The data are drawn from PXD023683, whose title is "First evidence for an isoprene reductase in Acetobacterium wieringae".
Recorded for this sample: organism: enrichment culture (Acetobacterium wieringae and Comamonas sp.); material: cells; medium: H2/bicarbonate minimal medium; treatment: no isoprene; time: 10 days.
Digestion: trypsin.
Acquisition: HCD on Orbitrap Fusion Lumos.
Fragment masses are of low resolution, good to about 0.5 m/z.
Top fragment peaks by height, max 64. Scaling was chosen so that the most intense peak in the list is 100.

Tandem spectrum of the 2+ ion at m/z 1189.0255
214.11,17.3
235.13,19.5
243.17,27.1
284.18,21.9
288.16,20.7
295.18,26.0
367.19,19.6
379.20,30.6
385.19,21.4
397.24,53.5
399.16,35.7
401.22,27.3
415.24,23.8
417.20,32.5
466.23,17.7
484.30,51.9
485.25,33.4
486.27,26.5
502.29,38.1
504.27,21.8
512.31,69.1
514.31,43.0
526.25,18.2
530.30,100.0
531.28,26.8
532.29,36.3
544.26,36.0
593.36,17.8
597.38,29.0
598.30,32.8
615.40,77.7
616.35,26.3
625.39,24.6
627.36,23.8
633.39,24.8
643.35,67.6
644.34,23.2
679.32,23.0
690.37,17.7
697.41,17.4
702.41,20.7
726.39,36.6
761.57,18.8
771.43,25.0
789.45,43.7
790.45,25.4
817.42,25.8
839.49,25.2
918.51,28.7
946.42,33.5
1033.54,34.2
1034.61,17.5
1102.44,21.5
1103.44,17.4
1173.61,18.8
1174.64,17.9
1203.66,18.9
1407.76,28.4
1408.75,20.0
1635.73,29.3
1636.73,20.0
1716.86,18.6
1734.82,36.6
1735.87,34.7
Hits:
1. LEGDDIPVSTFTGVEDGTFM[Oxidation]SGS (0.99)
Mods: oxidation on M20 | Precursor mass error: +2.1 ppm | Backbone bonds with an ion: 12 of 22 | Precursor neutral mass: 2376.036 Da | Termini: one end was not made by the enzyme | Order taken from the database: L1-E2, G3-D4, P7-V8, S9-F11, G13-V14, G17-T18, M20-S23
Ion assignments: 397.24 -> y4, 544.26 -> y5, 702.41 -> y7, 817.42 -> y8, 946.42 -> y9, 1102.44 -> y11, 1203.66 -> y12, 1734.82 -> y17, 243.17 -> b2, 415.24 -> b4, 530.30 -> b5, 643.35 -> b6, 839.49 -> b8, 1174.64 -> b11, 379.20 -> y4-H2O, 526.25 -> y5-H2O, 627.36 -> y6-H2O, 1716.86 -> y17-H2O, 512.31 -> b5-H2O, 625.39 -> b6-H2O, 502.29 -> a5, 615.40 -> a6, 531.28 -> b5 isotope, 644.34 -> b6 isotope, 1103.44 -> y11 isotope, 1735.87 -> y17 isotope